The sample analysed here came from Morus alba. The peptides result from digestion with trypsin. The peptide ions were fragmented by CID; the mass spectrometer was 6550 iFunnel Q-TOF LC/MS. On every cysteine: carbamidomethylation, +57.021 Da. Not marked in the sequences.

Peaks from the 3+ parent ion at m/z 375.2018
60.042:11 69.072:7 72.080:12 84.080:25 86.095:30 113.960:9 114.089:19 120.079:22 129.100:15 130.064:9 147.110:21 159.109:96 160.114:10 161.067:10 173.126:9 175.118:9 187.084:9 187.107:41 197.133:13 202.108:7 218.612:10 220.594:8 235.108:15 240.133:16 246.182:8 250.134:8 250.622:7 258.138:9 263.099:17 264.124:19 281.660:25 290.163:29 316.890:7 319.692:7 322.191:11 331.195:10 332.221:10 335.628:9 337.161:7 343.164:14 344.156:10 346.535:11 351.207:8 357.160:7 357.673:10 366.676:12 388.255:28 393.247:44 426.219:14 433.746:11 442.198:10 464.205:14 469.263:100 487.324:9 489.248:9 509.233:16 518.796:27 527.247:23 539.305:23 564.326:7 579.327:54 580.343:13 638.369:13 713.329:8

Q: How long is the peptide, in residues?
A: The peptide has 9 residues.

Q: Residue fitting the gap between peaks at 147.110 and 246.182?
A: Peak-to-peak difference 99.072; matches valine (V), residue mass 99.068.

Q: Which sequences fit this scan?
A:
  EKDTAWFVK, probability 0.85

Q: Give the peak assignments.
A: 72.080 [imm. V] | 84.080 [imm. K-NH3] | 120.079 [imm. F] | 147.110 [y1] | 240.133 [b2-H2O] | 246.182 [y2] | 264.124 [b5-H2O 2+] | 281.660 [y4-NH3 2+] | 290.163 [y4 2+] | 357.160 [b6-H2O 2+] | 393.247 [y3] | 489.248 [b8 2+] | 527.247 [b5-H2O] | 579.327 [y4] | 713.329 [b6-H2O]

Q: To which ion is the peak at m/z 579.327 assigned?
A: m/z 579.327: y4, the last 4 residues (WFVK), charge 1+.